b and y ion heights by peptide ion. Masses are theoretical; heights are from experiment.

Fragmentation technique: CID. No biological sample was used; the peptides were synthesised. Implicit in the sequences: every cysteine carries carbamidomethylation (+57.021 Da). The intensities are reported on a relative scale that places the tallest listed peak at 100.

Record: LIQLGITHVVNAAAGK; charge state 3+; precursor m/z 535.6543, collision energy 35
```text
"227.175","15" b_2
"355.234","15" b_3
"433.746","3" y_9²⁺
"438.769","3" b_8²⁺
"468.318","9" b_4
"484.270","7" y_10²⁺
"488.303","3" b_9²⁺
"525.340","2" b_5
"569.322","35" y_12²⁺
"625.864","49" y_13²⁺
"630.357","5" y_7
"638.424","2" b_6
"689.894","100" y_14²⁺
"729.425","2" y_8
"746.436","6" y_15²⁺
```

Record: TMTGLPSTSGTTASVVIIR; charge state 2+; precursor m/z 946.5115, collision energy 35
```text
"288.203","1" y_2
"391.165","1" b_4
"401.287","4" y_3
"500.355","6" y_4
"504.249","11" b_5
"599.424","4" y_5
"601.301","2" b_6
"646.364","2" y_13²⁺
"686.456","9" y_6
"688.333","2" b_7
"694.891","23" y_14²⁺
"751.433","4" y_15²⁺
"757.493","11" y_7
"779.944","5" y_16²⁺
"789.381","5" b_8
"830.467","20" y_17²⁺
"858.541","8" y_8
"876.413","4" b_9
"895.988","3" y_18²⁺
"933.435","2" b_10
"959.588","4" y_9
"1016.610","14" y_10
"1034.482","3" b_11
"1103.642","12" y_11
"1135.530","5" b_12
"1204.690","6" y_12
"1206.567","4" b_13
"1291.722","6" y_13
"1293.599","2" b_14
"1388.774","100" y_14
"1392.667","4" b_15
"1491.736","3" b_16
"1604.820","2" b_17
"1659.928","1" y_17
"1717.904","2" b_18
```

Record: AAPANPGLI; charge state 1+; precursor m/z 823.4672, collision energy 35
```text
"399.260","37" y_4
"425.214","11" b_5
"513.303","9" y_5
"522.267","2" b_6
"579.289","4" b_7
"681.393","100" y_7
"692.373","53" b_8
```

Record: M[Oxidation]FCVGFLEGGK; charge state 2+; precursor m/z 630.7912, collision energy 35
```text
"204.134","1" y_2
"261.156","15" y_3
"295.111","19" b_2
"325.679","1" y_6²⁺
"354.190","5" y_7²⁺
"390.198","15" y_4
"403.724","2" y_8²⁺
"455.142","30" b_3
"483.739","4" y_9²⁺
"503.282","21" y_5
"554.210","24" b_4
"611.232","7" b_5
"650.351","14" y_6
"707.372","100" y_7
"758.300","8" b_6
"806.441","47" y_8
"871.384","12" b_7
"966.471","68" y_9
"1000.427","16" b_8
"1057.448","2" b_9
"1113.540","9" y_10
"1114.470","7" b_10
```

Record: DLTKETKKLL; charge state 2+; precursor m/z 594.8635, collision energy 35
```text
"229.118","6" b_2
"245.186","9" y_2
"330.166","6" b_3
"366.237","1" y_6²⁺
"373.281","12" y_3
"430.284","9" y_7²⁺
"458.261","5" b_4
"472.774","28" b_8²⁺
"480.808","39" y_8²⁺
"501.376","8" y_4
"529.316","100" b_9²⁺
"537.350","62" y_9²⁺
"587.304","9" b_5
"602.424","7" y_5
"688.351","9" b_6
"731.466","18" y_6
"816.446","19" b_7
"859.561","12" y_7
"944.541","19" b_8
"960.609","9" y_8
"1057.625","2" b_9
```

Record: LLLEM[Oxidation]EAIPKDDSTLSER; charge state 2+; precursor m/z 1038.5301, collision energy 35
```text
"391.194","1" y_3
"574.283","1" y_10²⁺
"692.357","14" y_6
"692.855","5" b_12²⁺
"804.383","4" y_14²⁺
"807.384","8" y_7
"816.417","14" b_7
"922.411","5" y_8
"925.446","7" y_16²⁺
"929.501","12" b_8
"1050.506","1" y_9
"1147.559","100" y_10
"1260.643","8" y_11
"1269.676","3" b_11
"1331.680","7" y_12
"1384.703","5" b_12
"1460.723","3" y_13
```

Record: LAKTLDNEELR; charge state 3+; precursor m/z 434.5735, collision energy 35
```text
"157.115","13" b_3²⁺
"175.119","11" y_1
"185.128","23" b_2
"209.126","1" y_3²⁺
"264.181","2" b_5²⁺
"273.648","2" y_4²⁺
"288.203","32" y_2
"313.223","6" b_3
"321.695","13" b_6²⁺
"330.669","13" y_5²⁺
"378.716","11" b_7²⁺
"388.183","6" y_6²⁺
"414.271","6" b_4
"417.246","71" y_3
"443.237","6" b_8²⁺
"495.249","5" y_8²⁺
"507.759","5" b_9²⁺
"527.355","7" b_5
"546.288","24" y_4
"559.296","63" y_9²⁺
"564.301","2" b_10²⁺
"594.815","100" y_10²⁺
"642.382","14" b_6
"660.331","9" y_5
"756.425","5" b_7
"775.358","3" y_6
"885.468","3" b_8
```

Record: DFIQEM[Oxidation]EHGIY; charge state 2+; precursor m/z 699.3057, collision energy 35
```text
"263.103","23" b_2
"376.187","16" b_3
"489.246","5" y_4
"504.245","5" b_4
"511.716","5" y_8²⁺
"552.227","16" b_9²⁺
"568.258","41" y_9²⁺
"608.769","100" b_10²⁺
"618.288","7" y_5
"633.288","11" b_5
"641.792","2" y_10²⁺
"765.324","11" y_6
"780.323","5" b_6
"894.366","20" y_7
"909.366","2" b_7
"1022.425","34" y_8
"1103.446","7" b_9
"1135.509","7" y_9
"1216.530","30" b_10
```

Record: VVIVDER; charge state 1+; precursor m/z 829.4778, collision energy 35
```text
"304.162","100" y_2
"312.228","12" b_3
"411.297","4" b_4
"419.188","7" y_3
"518.257","1" y_4
"526.324","2" b_5
"631.341","2" y_5
"655.366","4" b_6
"730.409","1" y_6
```

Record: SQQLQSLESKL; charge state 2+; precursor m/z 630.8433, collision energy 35
```text
"216.098","43" b_2
"260.197","15" y_2
"344.156","35" b_3
"347.229","55" y_3
"402.727","3" y_7²⁺
"457.241","57" b_4
"459.269","5" y_8²⁺
"476.271","58" y_4
"523.298","20" y_9²⁺
"565.296","37" b_10²⁺
"585.299","84" b_5
"587.327","11" y_10²⁺
"589.356","27" y_5
"672.331","19" b_6
"676.388","100" y_6
"785.415","45" b_7
"804.446","61" y_7
"914.458","67" b_8
"917.530","61" y_8
"1001.490","45" b_9
"1045.589","93" y_9
"1129.585","6" b_10
```

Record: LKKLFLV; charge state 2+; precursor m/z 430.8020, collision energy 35
```text
"231.170","13" y_2
"242.186","13" b_2
"315.721","1" b_5²⁺
"370.281","4" b_3
"372.263","100" b_6²⁺
"374.260","21" y_6²⁺
"378.239","4" y_3
"483.365","13" b_4
"491.323","2" y_4
"619.418","72" y_5
"630.434","38" b_5
"743.518","31" b_6
"747.513","14" y_6
```

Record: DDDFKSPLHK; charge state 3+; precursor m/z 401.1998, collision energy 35
```text
"147.113","5" y_1
"231.061","37" b_2
"247.658","15" y_4²⁺
"284.172","7" y_2
"291.174","20" y_5²⁺
"311.129","4" b_5²⁺
"346.088","30" b_3
"355.221","11" y_6²⁺
"428.756","41" y_7²⁺
"486.269","100" y_8²⁺
"493.157","6" b_4
"494.309","27" y_4
"528.243","13" b_9²⁺
"543.783","36" y_9²⁺
"581.341","15" y_5
"621.251","4" b_5
"708.284","4" b_6
"709.436","4" y_6
"918.420","1" b_8
```

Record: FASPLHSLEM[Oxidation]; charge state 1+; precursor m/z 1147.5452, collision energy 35
```text
"495.212","2" y_4
"516.282","2" b_5
"632.271","22" y_5
"653.341","33" b_6
"740.373","24" b_7
"745.355","2" y_6
"842.408","45" y_7
"853.457","38" b_8
"929.440","23" y_8
"982.499","100" b_9
"1000.477","3" y_9
```

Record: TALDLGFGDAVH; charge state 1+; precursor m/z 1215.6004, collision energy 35
```text
"441.209","2" y_4
"498.231","21" y_5
"571.309","13" b_6
"645.299","20" y_6
"702.321","34" y_7
"718.377","9" b_7
"775.398","18" b_8
"815.405","100" y_8
"890.425","23" b_9
"930.432","38" y_9
"961.463","56" b_10
"1043.516","34" y_10
"1060.531","90" b_11
"1114.553","6" y_11
```